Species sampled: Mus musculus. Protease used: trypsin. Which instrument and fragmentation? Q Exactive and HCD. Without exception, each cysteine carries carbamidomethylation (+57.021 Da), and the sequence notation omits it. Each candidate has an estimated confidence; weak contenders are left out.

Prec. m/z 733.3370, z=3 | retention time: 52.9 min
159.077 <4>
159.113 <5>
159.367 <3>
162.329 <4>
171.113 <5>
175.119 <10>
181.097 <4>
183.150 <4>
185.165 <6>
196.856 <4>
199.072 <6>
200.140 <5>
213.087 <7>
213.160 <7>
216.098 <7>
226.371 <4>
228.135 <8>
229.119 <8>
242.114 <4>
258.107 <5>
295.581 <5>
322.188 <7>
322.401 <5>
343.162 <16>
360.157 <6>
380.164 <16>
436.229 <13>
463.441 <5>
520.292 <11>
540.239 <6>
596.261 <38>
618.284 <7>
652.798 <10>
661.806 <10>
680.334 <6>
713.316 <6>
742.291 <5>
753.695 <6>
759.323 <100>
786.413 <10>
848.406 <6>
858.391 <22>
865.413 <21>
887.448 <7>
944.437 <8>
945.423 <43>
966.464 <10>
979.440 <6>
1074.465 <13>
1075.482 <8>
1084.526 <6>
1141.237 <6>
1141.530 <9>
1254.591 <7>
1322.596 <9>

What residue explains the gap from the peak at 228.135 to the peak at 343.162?
A gap of 115.027 fits aspartate (D), residue mass 115.027.

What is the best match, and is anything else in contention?
GGLDVTHGQTGTESVYCNFR
Conf.: almost certain, 99%
Close rivals: n/a

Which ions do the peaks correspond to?
159.077 is int. TG; 171.113 is int. GL; 175.119 is y_1; 200.140 is a_3; 228.135 is b_3; 229.119 is int. LD; 322.188 is y_2; 343.162 is b_4; 380.164 is y_5^2; 436.229 is y_3; 596.261 is y_4; 618.284 is b_13-H2O^2; 661.806 is b_14-H2O^2; 680.334 is b_7; 742.291 is y_5-NH3; 759.323 is y_5; 858.391 is y_6; 865.413 is b_9; 945.423 is y_7; 966.464 is b_10; 1074.465 is y_8; 1322.596 is b_14-H2O

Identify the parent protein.
Rap1 GTPase-activating protein 1 (Rap1gap, A2ALS5), residues 241 to 260.

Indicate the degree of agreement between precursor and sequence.
That is an error of +1.5 ppm, since the calculated m/z is 733.3359.